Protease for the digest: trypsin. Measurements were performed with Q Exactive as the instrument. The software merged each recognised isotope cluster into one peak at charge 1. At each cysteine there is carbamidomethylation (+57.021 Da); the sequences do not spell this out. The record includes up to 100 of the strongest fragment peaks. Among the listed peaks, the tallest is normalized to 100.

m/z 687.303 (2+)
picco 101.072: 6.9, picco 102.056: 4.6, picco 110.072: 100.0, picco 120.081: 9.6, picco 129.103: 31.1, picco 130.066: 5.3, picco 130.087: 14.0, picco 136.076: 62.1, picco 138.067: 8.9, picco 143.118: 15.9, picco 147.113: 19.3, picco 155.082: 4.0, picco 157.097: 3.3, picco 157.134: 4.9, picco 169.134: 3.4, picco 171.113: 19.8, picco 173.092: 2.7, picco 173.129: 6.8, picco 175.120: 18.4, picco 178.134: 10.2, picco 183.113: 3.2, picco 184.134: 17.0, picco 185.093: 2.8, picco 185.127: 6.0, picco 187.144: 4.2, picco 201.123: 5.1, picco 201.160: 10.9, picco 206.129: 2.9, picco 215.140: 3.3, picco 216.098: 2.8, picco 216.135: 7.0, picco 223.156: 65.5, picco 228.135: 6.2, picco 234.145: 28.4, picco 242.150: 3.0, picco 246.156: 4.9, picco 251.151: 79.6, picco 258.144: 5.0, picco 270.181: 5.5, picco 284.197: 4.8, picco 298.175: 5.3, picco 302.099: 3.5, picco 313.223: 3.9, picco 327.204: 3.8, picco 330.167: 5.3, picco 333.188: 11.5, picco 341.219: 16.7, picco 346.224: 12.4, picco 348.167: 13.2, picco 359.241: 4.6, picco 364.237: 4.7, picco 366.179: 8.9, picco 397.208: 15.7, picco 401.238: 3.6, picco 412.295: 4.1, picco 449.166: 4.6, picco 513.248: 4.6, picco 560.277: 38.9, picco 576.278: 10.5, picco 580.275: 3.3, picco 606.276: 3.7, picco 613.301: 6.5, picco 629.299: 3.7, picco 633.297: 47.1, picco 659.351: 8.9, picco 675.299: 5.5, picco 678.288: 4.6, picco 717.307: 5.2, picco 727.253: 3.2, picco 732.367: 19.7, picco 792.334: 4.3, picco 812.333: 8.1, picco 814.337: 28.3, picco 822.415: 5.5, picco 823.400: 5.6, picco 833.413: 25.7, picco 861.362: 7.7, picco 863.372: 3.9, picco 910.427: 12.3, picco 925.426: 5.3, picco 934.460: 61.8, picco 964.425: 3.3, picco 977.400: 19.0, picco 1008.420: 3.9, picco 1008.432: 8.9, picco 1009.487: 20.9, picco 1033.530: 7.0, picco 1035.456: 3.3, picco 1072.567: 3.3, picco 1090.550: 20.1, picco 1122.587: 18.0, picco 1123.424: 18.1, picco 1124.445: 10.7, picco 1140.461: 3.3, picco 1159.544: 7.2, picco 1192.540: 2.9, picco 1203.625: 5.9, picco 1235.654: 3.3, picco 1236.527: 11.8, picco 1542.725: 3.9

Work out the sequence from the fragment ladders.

Since the precursor at m/z 687.303 has charge 2+, its neutral mass is 1372.591 Da.

From the C-terminus, the y series, with water plus one proton (19.018) as its origin:
y1 147.113: +128.095 = K
y2 234.145: +87.032 = S
y3 397.208: +163.063 = Y
y4 560.277: +163.069 = Y
y5 675.299: +115.022 = D
y? 861.362: +186.063 = a gap that may be W, or A + D, or E + G (this step gives no order)
y? 1008.432: +147.070 = F
MH+ minus the last y ion: 365.17 = unidentified residues

b series from the N-terminal end, starting value H+ (1.007):
b2 251.151: +250.144 = a gap that may be H + L/I (this step gives no order)
b3 366.179: +115.028 = D
b4 513.248: +147.069 = F
b? 814.337: +301.089 = a gap that may be D + W (this step gives no order)
b? 977.400: +163.063 = Y
b? 1140.461: +163.061 = Y
Between the last b ion and the whole peptide (MH+ - H2O): 215.13 = a gap that may be K + S (this step gives no order)

That gives <gap 250.144>DF<gap 186.063>DYYSK; these steps do not settle the rest.

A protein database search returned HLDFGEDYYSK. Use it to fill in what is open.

250.144: HL, 250.143 by calculation
186.063: GE, 186.064 by calculation
Whole peptide: calculated 1372.594 Da, measured 1372.591.

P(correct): 0.99
Annotation: 147.11 = y1 +K, 234.15 = y2 +S, 397.21 = y3 +Y, 560.28 = y4 +Y, 675.30 = y5 +D, 861.36 = y7 +GE, 1008.43 = y8 +F, 251.15 = b2 +HL, 366.18 = b3 +D, 513.25 = b4 +F, 814.34 = b7 +GED, 977.40 = b8 +Y, 1140.46 = b9 +Y, 129.10 = y1-H2O, 130.09 = y1-NH3, 216.14 = y2-H2O, 348.17 = b3-H2O, 223.16 = a2, 302.10 = internal GED, 449.17 = internal DFGE, 102.06 = Imm-E, 110.07 = Imm-H, 120.08 = Imm-F, 136.08 = Imm-Y